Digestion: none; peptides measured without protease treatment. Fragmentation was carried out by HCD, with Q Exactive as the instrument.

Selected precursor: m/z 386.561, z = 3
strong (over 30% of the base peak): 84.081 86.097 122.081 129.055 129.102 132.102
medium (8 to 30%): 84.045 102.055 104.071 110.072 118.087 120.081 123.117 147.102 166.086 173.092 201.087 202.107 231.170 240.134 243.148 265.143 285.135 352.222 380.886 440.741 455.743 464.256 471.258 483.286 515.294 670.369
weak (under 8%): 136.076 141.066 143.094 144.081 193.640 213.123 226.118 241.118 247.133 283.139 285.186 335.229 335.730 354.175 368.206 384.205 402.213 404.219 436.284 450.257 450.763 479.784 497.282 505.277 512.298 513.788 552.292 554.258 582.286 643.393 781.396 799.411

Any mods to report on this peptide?
No modifications to list.

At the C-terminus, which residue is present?
Residue: leucine or isoleucine (L/I).

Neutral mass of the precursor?
Multiplying (m/z − 1.00728) by 3 gives a neutral mass of 1156.661 Da.

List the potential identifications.
KEASVKFHVL
Estimated confidence: confident, 99%

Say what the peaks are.
- 132.10: y1+
- 231.17: y2+
- 515.29: y4+
- 643.39: y5+
- 464.26: b8++
- 513.79: b9++
- 240.13: b2-H2O+
- 241.12: b2-NH3+
- 455.74: b8-NH3++
- 505.28: b9-NH3++
- 380.89: precursor-NH3+++
- 384.21: int(FHV)
- 512.30: int(VKFH)
- 84.05: imm E-H2O
- 84.08: imm K-NH3
- 86.10: imm L/I
- 102.06: imm E
- 110.07: imm H
- 120.08: imm F